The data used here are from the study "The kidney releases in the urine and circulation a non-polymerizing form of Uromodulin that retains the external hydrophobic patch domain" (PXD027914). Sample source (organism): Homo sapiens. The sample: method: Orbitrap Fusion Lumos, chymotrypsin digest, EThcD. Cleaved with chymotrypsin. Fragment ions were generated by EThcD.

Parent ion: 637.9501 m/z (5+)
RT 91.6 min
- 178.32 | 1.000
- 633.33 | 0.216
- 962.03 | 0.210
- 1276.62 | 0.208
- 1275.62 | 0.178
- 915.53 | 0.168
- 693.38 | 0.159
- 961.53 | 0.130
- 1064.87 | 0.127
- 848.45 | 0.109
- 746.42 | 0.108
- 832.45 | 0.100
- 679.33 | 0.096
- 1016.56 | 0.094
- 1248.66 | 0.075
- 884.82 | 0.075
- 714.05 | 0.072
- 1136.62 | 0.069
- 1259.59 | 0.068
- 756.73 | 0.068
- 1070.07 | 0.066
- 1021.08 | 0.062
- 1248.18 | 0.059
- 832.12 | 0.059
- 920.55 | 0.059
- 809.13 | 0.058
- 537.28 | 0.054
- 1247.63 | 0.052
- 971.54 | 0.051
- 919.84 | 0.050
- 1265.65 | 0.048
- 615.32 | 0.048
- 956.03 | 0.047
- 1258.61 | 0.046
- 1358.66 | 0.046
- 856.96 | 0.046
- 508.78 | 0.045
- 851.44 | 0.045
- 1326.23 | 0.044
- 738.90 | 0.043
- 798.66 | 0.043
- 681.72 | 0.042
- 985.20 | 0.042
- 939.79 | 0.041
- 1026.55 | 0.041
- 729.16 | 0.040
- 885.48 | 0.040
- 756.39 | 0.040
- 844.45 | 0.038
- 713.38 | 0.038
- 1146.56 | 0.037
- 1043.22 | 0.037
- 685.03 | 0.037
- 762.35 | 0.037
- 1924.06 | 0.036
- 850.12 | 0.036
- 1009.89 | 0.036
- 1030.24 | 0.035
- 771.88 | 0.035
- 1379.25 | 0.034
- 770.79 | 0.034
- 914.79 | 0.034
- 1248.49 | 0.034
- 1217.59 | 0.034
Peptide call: FAGFPRKVESELIKPINPRLDGC(cam)IRSW
Confidence: probable, 90%
Alternatives: none
Elemental formula: C145H229N41O38S; Theoretical neutral mass: 3184.6968 Da; Bond coverage: 11 of 26; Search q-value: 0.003; Taxon: Homo sapiens; Measured neutral mass: 3184.714 Da; Order taken from the database: F1-P5, K7-V8, K14-I16, N17-P18, R19-L20, G22-W27
Peak assignments: 537.28 = c5, 633.33 = c11^2, 679.33 = z11^2, 693.38 = c6, 713.38 = z18^3, 746.42 = c13^2, 756.39 = z19^3, 756.73 = z19^3 iso1, 762.35 = z6, 770.79 = c20^3, 809.13 = c21^3, 832.12 = z21^3, 832.45 = z21^3 iso1, 848.45 = z14^2, 915.53 = c16^2, 920.55 = c8, 961.53 = z16^2, 962.03 = z16^2 iso1, 1021.08 = c18^2, 1136.62 = c10, 1146.56 = z9, 1265.65 = c11, 1358.66 = z11+H